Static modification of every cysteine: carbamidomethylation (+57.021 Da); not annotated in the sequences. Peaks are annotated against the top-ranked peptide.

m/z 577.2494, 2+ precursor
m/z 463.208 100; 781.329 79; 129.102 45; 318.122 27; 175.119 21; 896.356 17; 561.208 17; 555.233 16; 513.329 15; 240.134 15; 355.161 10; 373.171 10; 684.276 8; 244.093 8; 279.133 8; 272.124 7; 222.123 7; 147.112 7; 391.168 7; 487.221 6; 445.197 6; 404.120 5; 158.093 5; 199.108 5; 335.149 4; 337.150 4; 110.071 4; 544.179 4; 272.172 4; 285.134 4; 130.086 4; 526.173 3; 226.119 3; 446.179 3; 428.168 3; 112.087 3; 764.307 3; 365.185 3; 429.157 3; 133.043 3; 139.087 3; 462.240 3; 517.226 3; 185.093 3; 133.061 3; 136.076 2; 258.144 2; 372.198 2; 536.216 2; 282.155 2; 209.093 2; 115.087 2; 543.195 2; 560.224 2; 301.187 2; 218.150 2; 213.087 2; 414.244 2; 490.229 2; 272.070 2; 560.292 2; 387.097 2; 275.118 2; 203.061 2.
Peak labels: 175.119: y1 +R, 555.233: y4 +GCY, 684.276: y5 +E, 781.329: y6 +P, 391.168: y6 2+, 896.356: y7 +D, 258.144: b2 +EK, 373.171: b3 +D, 158.093: y1-NH3, 764.307: y6-NH3, 240.134: b2-H2O, 355.161: b3-H2O, 112.087: R-NH3 immonium, 133.043: C(cam) immonium, 136.076: Y immonium
Peptide matches: {"EKDPEGCYR": "95%"}
Elemental formula: C47H72N14O18S
Calculated monoisotopic mass: 1152.4870 Da
Cleavages seen: 5 of 8
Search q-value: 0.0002
Protein: Cytochrome c oxidase assembly factor 7 (Coa7, Q921H9)
Protein's organism: Mus musculus
Precursor neutral mass: 1152.484 Da
Stretches of unproven order: E1-K2, G6-Y8

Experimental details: Organism(s): Mus musculus. Digested with trypsin. Which instrument and fragmentation? Orbitrap Exploris 480 and HCD.